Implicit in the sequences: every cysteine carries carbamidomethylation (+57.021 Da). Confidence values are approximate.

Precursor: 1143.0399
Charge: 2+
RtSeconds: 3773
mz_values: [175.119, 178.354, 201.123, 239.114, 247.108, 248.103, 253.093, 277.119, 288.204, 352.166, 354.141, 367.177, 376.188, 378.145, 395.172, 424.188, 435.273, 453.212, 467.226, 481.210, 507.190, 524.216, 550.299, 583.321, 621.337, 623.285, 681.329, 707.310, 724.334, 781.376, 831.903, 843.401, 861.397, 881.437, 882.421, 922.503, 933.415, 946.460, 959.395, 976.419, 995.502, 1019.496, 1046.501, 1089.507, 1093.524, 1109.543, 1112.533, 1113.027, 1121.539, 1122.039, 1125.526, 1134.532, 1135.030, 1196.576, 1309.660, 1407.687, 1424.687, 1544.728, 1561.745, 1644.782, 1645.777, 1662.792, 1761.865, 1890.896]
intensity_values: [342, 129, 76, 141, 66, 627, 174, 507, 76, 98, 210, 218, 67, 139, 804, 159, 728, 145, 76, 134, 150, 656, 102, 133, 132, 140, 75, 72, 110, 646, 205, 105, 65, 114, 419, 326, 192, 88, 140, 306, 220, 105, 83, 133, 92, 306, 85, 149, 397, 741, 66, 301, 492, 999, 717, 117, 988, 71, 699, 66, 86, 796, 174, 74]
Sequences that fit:
  (+43.01)-GFFEVTHDISNLTCADFLR (very likely, 90%)
Mods: carbamylation on the N-terminus
Error: +3.1 ppm
Intensity explained: 75%
Backbone bonds with an ion: 16 of 18
Observed mass: 2284.065 Da
Order not shown by the fragments: G1-F2, T13-C14
Marked peaks: 1196.576 is y10, 1424.687 is y12, 395.172 is b3, 1662.792 is y14, 435.273 is y3, 1309.660 is y11, 1561.745 is y13, 524.216 is b4, 248.103 is b2, 277.119 is int FE, 1135.030 is precursor-17^2+ M+1, 882.421 is y7, 175.119 is y1, 976.419 is b8, 1109.543 is y9, 1134.532 is precursor-17^2+, 995.502 is y8, 367.177 is a3, 354.141 is int THD, 831.903 is y14^2+, 1761.865 is y15, 253.093 is int HD, 424.188 is int FFE, 453.212 is int VTHD, 239.114 is int TH, 623.285 is b5, 1089.507 is b9, 621.337 is y5, 881.437 is y15^2+, 724.334 is b6, 1019.496 is y17^2+, 550.299 is y4, 1645.777 is y14-17, 288.204 is y2, 467.226 is int EVTH, 201.123 is int VT, 1890.896 is y16, 1544.728 is y13-17, 376.188 is int FEV, 1644.782 is y14-18, 861.397 is b7

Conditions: Organism(s): Arabidopsis thaliana. Sample conditions: material: whole seedlings; time: 11 days old. The protease here was trypsin. How were the spectra acquired? On Orbitrap Fusion Lumos, using HCD.